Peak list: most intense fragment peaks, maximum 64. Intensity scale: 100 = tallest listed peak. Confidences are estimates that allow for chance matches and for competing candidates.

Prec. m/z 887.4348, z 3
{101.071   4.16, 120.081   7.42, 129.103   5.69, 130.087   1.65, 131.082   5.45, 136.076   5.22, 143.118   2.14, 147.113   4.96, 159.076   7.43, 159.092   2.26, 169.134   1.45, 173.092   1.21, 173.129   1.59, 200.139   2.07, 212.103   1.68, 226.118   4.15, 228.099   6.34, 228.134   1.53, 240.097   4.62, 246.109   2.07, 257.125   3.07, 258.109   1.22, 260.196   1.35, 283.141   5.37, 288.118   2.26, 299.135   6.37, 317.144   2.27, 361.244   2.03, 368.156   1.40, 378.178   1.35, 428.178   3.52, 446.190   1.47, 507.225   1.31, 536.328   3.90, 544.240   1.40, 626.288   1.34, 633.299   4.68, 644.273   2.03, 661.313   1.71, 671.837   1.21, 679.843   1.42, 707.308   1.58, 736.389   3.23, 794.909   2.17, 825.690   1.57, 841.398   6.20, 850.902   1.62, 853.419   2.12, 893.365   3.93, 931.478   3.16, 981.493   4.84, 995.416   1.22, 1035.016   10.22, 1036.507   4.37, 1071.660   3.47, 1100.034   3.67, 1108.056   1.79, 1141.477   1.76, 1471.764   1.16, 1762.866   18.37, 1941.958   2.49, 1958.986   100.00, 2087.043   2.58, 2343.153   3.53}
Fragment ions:
147.113	y1 +K
260.196	y2 +I
361.244	y3 +T
1071.660	y9
536.328	y9 2+
794.909	y14 2+
1762.866	y15 +C[Propionamide]
931.478	y16 2+ +V
1958.986	y17 +P
2087.043	y18 +Q
1108.056	y19 2+ +Q
159.076	b2 +SA
246.109	b3 +S
317.144	b4 +A
446.190	b5 +E
129.103	y1-H2O
130.087	y1-NH3
1941.958	y17-NH3
1035.016	y18-H2O 2+
228.099	b3-H2O
299.135	b4-H2O
428.178	b5-H2O
131.082	a2
226.118	internal-QP
240.097	internal-EQ-H2O
257.125	internal-QQ
258.109	internal-EQ
288.118	internal-SAE
644.273	internal-PVC[Propionamide]SAD
101.071	imm Q
Peptide: SASAEQQPVC[Propionamide]SADEDLREALQTIK
Conf.: high, 90%
Alternatives: nothing close
Molecular formula: C109H182N32O43S
Mass error: +2.5 ppm
Intensity explained: 71%
Cleavages seen: 13 of 23
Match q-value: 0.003
Source protein: Uncharacterized protein (Tb10.61.2220, Q388F3)
Location: 148-171
Stretches of unproven order: S1-A2, S11-D15, L16-Q21

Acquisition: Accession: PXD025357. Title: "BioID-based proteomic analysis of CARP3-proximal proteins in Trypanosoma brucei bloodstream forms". Sampled organism(s): Trypanosoma brucei. Conditions of this sample: material: cells; time: bloodstream form. Digestion was done with trypsin. The mass spectrometer was Q Exactive. Fragments with a clear isotope pattern were recalculated as singly charged ions.